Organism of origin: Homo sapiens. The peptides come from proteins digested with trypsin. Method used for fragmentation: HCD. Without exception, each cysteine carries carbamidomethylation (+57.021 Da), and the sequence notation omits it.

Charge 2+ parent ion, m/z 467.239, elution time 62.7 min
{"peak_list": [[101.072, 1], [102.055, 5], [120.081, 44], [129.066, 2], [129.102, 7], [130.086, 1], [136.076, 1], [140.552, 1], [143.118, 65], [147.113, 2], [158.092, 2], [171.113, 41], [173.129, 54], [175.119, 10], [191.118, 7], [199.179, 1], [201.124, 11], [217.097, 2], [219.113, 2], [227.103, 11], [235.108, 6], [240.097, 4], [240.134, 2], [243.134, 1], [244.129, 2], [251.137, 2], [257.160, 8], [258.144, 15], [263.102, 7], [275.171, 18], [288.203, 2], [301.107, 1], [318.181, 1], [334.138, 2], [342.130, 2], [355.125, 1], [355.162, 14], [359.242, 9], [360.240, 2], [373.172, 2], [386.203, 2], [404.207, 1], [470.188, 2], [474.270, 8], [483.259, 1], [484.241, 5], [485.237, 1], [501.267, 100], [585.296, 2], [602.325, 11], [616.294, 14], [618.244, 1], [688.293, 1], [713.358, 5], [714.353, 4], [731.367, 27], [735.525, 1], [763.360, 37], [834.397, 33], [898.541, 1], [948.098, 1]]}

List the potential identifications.
#1 VAFDPEQK	almost certain

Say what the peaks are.
101.072 immonium Q, 102.055 immonium E, 120.081 immonium F, 129.102 y1-H2O, 130.086 y1-NH3, 143.118 a2, 147.113 y1, 171.113 b2, 191.118 int AF-CO, 219.113 int AF, 227.103 int PE, 235.108 int FD-CO, 251.137 y4²⁺, 257.160 y2-H2O, 258.144 y2-NH3, 263.102 int FD, 275.171 y2, 318.181 b3, 334.138 int AFD, 342.130 int DPE, 355.162 int PEQ, 386.203 y3-H2O, 470.188 int DPEQ, 483.259 y4-H2O, 484.241 y4-NH3, 501.267 y4, 616.294 y5, 763.360 y6, 834.397 y7

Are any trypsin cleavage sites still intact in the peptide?
No missed cleavages.

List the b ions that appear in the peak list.
b2 and b3.